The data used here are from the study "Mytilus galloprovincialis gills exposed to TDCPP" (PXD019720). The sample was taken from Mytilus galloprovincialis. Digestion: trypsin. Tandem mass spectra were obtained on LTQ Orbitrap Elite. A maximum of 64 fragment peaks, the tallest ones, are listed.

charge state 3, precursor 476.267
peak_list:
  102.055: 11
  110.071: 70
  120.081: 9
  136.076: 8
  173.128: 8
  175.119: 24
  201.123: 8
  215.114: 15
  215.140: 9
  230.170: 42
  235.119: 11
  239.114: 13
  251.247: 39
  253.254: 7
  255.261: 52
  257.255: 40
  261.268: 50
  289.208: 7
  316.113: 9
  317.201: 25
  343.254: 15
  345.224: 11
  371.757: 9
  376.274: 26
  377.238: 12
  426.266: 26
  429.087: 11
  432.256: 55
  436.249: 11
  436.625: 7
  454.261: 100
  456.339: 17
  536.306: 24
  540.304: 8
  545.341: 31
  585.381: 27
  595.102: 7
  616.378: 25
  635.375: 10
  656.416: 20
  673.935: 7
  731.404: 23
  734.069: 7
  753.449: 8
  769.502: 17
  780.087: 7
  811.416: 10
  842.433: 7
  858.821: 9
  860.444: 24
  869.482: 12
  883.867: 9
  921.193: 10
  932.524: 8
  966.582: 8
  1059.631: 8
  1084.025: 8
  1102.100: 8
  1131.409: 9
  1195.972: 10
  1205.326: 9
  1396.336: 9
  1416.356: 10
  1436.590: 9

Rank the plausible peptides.
[+229.1629]-SHLEDALSLGR
Est. probability: 99%
Alternatives: nothing close

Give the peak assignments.
102.055 -> E immonium | 110.071 -> H immonium | 173.128 -> int(LS-CO) | 175.119 -> y1 | 201.123 -> int(LS) | 215.114 -> y2-NH3 | 230.170 -> intact tag | 289.208 -> a1 | 316.113 -> int(EDA) | 317.201 -> b1 | 345.224 -> y3 | 426.266 -> a2 | 432.256 -> y4 | 436.249 -> b2-H2O | 454.261 -> b2 | 545.341 -> y5 | 616.378 -> y6 | 731.404 -> y7 | 811.416 -> b5 | 842.433 -> y8-H2O | 860.444 -> y8